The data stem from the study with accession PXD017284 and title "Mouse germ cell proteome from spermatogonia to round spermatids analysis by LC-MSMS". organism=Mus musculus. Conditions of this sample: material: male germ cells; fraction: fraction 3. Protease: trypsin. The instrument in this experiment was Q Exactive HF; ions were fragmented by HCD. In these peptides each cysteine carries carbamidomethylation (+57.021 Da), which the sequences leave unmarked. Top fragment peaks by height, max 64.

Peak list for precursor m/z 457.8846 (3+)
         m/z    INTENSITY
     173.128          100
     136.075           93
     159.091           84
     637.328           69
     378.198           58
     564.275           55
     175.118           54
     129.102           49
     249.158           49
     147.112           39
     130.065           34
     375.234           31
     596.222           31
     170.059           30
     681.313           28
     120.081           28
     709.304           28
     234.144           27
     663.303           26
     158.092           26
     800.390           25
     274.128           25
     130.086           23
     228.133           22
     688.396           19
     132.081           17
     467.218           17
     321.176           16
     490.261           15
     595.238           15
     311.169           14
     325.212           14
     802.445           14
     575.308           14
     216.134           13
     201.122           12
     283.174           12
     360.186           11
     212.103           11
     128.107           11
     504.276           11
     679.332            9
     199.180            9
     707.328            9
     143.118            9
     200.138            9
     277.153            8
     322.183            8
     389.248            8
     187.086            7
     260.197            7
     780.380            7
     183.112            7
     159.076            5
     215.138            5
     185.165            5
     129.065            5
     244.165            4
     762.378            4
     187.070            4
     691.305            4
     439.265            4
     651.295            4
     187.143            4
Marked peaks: 173.128 a2 | 159.091 imm. W | 378.198 y4 | 564.275 y5 | 129.102 y1-H2O | 147.112 y1 | 596.222 b6 | 681.313 a7 | 709.304 b7 | 234.144 y2 | 274.128 y5-NH3^2 | 130.086 y1-NH3 | 321.176 y3 | 311.169 b3-H2O | 216.134 y2-H2O | 201.122 b2 | 360.186 y4-H2O | 183.112 b2-H2O
Sequence: SIQADGLVWGSSK, carrying an aluminium ion in place of three protons (+23.958 Da) at an undetermined site
Certainty: very likely
Observed mass: 1370.632 Da